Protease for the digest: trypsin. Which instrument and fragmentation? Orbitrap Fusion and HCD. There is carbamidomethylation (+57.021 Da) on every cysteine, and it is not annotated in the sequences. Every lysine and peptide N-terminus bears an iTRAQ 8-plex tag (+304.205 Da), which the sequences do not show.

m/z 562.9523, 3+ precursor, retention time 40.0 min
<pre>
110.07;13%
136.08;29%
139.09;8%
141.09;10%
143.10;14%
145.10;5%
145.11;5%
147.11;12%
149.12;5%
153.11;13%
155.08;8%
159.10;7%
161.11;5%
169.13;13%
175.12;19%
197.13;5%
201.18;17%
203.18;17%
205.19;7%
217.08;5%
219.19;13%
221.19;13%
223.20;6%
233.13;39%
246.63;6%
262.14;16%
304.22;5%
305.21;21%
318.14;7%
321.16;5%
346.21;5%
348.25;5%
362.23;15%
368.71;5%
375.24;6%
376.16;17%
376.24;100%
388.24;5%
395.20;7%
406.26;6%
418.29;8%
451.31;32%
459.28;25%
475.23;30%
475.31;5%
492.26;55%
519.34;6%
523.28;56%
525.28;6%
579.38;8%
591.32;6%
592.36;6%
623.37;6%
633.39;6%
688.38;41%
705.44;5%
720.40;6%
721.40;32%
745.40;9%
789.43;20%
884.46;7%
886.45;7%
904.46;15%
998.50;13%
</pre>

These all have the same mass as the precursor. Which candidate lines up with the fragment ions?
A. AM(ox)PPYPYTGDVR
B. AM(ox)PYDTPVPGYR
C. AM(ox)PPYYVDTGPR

Option: B; peptide: AM(ox)PYDTPVPGYR.

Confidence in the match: 0.99
Matched peaks: 136.08 = immonium Y; 155.08 = int PG; 169.13 = int PV-CO; 175.12 = y1; 197.13 = int PV; 217.08 = int DT; 246.63 = y4++; 318.14 = int PGY; 321.16 = y2-NH3; 376.24 = b1; 395.20 = y3; 475.23 = y4-NH3; 492.26 = y4; 523.28 = b2; 591.32 = y5; 688.38 = y6; 789.43 = y7; 886.45 = y8-H2O; 904.46 = y8